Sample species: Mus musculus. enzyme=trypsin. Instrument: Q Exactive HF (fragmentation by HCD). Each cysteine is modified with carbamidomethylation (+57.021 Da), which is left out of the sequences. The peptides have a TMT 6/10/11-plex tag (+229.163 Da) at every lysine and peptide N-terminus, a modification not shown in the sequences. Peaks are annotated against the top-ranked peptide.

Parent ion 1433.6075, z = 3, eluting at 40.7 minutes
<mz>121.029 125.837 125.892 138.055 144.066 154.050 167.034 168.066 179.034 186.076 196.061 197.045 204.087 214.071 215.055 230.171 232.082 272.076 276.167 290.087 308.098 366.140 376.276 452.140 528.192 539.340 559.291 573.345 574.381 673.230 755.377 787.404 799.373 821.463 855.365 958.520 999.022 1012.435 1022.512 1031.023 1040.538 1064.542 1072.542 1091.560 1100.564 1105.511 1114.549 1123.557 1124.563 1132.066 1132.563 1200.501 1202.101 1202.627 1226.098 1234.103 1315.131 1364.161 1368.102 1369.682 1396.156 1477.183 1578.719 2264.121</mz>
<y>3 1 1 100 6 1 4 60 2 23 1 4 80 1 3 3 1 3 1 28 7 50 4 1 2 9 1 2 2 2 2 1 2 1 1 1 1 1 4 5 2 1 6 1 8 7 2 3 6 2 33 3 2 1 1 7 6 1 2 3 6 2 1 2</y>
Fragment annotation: 376.276 (y1 +K) | 539.340 (y2 +Y) | 573.345 (b3 +LTE) | 821.463 (b5 +FT) | 958.520 (b6 +H) | 138.055 (HexNAc fragment oxonium) | 144.066 (HexNAc fragment oxonium) | 168.066 (HexNAc-2H2O oxonium) | 186.076 (HexNAc-H2O oxonium) | 204.087 (HexNAc oxonium) | 290.087 (NeuGc-H2O oxonium) | 308.098 (NeuGc oxonium) | 366.140 (HexHexNAc oxonium) | 528.192 (Hex2HexNAc oxonium) | 1124.563 (Y1++) | 1226.098 (Y2++) | 230.171 (whole tag)
Best match: LTEFTHN[Glycan:HexNAc4Hex7NeuGc1]STMDYK
ID confidence: fairly confident
Not ruled out: none
Precursor mass error: -2.6 ppm
Intensity explained: 72%
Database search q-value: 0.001
Protein: Complement factor H (Cfh, P06909)
Location: 767-779
Organism: Mus musculus
Precursor neutral mass: 4297.801 Da